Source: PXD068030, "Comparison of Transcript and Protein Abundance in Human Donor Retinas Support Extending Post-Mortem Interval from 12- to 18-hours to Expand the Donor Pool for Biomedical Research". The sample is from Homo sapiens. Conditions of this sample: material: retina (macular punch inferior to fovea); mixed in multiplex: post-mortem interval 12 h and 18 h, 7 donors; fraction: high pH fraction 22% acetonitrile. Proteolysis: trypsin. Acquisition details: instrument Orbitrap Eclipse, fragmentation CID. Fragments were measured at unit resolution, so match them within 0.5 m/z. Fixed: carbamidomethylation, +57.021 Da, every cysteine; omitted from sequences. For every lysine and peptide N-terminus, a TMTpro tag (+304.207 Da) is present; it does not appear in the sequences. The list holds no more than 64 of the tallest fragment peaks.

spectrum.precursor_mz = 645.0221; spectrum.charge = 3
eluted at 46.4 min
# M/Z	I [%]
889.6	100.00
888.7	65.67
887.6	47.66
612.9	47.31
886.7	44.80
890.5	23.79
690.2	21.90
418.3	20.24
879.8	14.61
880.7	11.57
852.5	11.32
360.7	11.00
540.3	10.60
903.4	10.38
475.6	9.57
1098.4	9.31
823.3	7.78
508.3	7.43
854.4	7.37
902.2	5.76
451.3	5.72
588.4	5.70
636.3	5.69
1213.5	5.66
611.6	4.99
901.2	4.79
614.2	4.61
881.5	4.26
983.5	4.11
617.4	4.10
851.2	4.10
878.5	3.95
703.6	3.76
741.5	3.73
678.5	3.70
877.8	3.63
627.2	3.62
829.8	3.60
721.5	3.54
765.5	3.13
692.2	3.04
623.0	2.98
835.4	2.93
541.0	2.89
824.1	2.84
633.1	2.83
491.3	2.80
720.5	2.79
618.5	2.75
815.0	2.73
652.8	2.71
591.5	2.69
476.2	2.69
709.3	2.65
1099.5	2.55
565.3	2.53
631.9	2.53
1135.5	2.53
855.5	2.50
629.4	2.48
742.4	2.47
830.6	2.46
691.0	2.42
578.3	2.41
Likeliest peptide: SVSFEEDDKIR
P(correct): 90%
Chemical formula: C72[13C]14H139N17[15N]4O28; Calculated mass: 1932.0450 Da; Precursor error: -0.2 ppm; Backbone bonds with an ion: 7 of 10; Protein match: Transmembrane 9 superfamily member 2 (TM9SF2, Q99805); Residues: 272-282; Precursor neutral mass: 1932.044 Da; Specificity: one end was not made by the enzyme; Residues the ladder does not order: S1-V2, F4-E5, K9-I10
Assigned peaks: 720.5 y3 | 835.4 y4 | 418.3 y4(2+) | 540.3 y6(2+) | 678.5 y8(2+) | 491.3 b2 | 578.3 b3 | 854.4 b5 | 983.5 b6 | 1098.4 b7 | 1213.5 b8 | 879.8 b10(2+) | 360.7 y6(3+) or y3(2+) | 475.6 y5(2+) or y9-H2O(3+) | 855.5 b5 13C | 1099.5 b7 13C